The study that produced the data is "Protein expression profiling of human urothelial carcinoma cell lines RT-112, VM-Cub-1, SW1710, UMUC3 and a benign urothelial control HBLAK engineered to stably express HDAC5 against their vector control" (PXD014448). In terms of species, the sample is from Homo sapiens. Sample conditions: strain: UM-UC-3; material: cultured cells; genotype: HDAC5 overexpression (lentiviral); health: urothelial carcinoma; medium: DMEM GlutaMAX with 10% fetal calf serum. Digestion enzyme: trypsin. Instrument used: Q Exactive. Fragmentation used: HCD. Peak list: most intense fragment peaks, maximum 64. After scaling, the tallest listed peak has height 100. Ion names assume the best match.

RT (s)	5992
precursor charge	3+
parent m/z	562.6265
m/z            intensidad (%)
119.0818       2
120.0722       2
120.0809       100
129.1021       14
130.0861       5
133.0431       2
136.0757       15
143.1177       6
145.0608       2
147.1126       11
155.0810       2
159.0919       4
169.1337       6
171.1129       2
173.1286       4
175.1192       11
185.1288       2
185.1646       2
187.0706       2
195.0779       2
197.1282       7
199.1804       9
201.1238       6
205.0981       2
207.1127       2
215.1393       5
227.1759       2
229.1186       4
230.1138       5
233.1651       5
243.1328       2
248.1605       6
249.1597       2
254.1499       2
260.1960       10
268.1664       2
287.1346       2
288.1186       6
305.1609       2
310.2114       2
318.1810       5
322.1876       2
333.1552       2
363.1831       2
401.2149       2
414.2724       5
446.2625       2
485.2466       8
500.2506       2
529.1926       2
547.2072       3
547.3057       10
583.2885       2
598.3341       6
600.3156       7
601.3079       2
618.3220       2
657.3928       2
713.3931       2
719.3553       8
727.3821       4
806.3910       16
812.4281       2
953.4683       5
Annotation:
175.1192,y1 +R
322.1876,y2 +F
485.2466,y3 +Y
598.3341,y4 +I
727.3821,y5 +E
243.1328,b2 +IE
812.4281,b7
601.3079,b10++ +FEI
305.1609,y2-NH3
215.1393,a2
120.0809,imm F
136.0757,imm Y
Peptide call: IETHLFAFEIYFR
How sure: 99%
PTMs: none | Error: -2.2 ppm | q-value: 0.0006 | Order taken from the database: I1-E2, T3-A7